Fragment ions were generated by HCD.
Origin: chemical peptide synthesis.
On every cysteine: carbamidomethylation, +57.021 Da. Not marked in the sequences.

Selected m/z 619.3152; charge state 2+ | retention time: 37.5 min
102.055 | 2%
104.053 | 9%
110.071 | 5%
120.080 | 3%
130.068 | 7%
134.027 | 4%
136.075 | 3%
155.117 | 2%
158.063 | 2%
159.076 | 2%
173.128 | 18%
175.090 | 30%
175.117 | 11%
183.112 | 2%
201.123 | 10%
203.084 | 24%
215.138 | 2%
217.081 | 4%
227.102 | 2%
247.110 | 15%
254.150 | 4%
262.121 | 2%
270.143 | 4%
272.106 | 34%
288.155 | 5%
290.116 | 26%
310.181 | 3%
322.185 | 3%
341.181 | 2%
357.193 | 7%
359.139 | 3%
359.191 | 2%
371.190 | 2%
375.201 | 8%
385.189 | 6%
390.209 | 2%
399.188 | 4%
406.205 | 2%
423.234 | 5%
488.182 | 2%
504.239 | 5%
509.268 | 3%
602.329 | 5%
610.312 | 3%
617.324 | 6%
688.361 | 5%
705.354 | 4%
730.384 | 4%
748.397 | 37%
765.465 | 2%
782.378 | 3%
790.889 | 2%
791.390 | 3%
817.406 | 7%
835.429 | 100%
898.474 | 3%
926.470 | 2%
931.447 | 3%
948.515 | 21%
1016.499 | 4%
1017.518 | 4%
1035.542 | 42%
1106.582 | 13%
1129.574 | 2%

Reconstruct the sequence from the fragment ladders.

The precursor, m/z 619.3152 with charge state 2+, has neutral mass 1236.616 Da.

y series (read from the C-terminus; start 19.018, water plus a proton):
y1 175.117: +156.099 = R
y2 322.185: +147.068 = F
y3 423.234: +101.049 = T
y? 748.397: +325.163 = a stretch of undetermined residues
y? 835.429: +87.032 = S
y? 948.515: +113.086 = L/I
y? 1035.542: +87.027 = S
y? 1106.582: +71.040 = A
What is left from the last y ion to MH+: 131.04 = M

b series | from N-terminus | start H+ (1.007):
b2 203.084: +202.077 = a gap that fits A + M, or D + S, or T + T (order open)
b3 290.116: +87.032 = S

Result: MASLS(325.163 Da)TFR, incomplete where a mass is shown. Read L as L or I.

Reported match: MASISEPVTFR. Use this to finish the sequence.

EPV accounts for the 325.163 gap (calc. 325.164).
Calculated mass 1236.617 Da; observed 1236.616 Da.

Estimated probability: 99%
Identified fragments: {"y1": 175.12, "y2": 322.19, "y3": 423.23, "y5++": 310.18, "y6": 748.40, "y7": 835.43, "y8": 948.52, "y9": 1035.54, "y10": 1106.58, "b2": 203.08, "b3": 290.12, "y3-NH3": 406.21, "y5-NH3": 602.33, "y6-H2O": 730.38, "y9-H2O++": 509.27, "b3-H2O": 272.11, "b4-H2O": 385.19, "a2": 175.09, "a3": 262.12, "prec-H2O++": 610.31, "int. AS": 159.08, "int. SI-CO": 173.13, "int. SI-H2O": 183.11, "int. SI": 201.12, "int. SE": 217.08, "int. EP": 227.10, "int. SIS-H2O": 270.14, "int. SIS": 288.16, "int. ASIS": 359.19, "imm. E": 102.06, "imm. M": 104.05, "imm. F": 120.08}